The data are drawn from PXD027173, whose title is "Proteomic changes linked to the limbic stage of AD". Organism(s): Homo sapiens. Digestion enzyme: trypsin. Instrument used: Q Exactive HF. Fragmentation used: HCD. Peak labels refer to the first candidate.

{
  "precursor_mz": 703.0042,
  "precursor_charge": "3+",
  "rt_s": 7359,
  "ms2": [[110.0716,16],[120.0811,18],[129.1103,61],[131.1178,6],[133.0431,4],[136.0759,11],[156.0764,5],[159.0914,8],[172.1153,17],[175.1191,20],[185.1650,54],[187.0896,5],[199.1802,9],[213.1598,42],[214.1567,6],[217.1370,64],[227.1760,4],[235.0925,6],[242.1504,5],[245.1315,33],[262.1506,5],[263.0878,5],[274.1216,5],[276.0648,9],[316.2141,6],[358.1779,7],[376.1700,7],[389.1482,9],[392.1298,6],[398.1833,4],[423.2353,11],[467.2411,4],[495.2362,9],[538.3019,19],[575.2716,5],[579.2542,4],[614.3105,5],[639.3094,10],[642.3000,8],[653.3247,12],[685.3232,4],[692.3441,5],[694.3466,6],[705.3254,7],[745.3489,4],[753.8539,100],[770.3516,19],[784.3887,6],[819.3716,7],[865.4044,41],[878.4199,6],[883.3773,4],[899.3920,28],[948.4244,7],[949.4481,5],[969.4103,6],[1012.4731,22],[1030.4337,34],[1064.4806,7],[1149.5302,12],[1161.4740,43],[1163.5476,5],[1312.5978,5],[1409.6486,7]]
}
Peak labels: 753.85: y12 2+, 185.17: a2, 213.16: b2, 865.40: y7, 1012.47: y8, 175.12: y1, 538.30: y4, 120.08: immonium F, 110.07: immonium H, 653.32: y5, 1149.53: y9, 136.08: immonium Y, 276.06: int. C(cam)D, 495.24: int. PPYH, 199.18: int. LL-CO, 389.15: int. LC(cam)D, 642.30: int. PPYHF, 376.17: y6-NH3 2+, 705.33: y11 2+, 358.18: int. PPY, 1409.65: y11, 575.27: y9 2+, 274.12: int. LC(cam), 1312.60: y10, 398.18: int. PYH, 227.18: int. LL, 133.04: immonium C(cam)
First choice: VLLC(cam)DPPYHFPDDLSYR
Confidence: 0.99
Formula: C97H139N23O28S
Calculated monoisotopic mass: 2105.9881 Da
Precursor error: +1.3 ppm
Bonds covered: 10 of 16
Residues whose order the peaks leave open: V1-L2, L3-D5, P11-D12, L14-Y16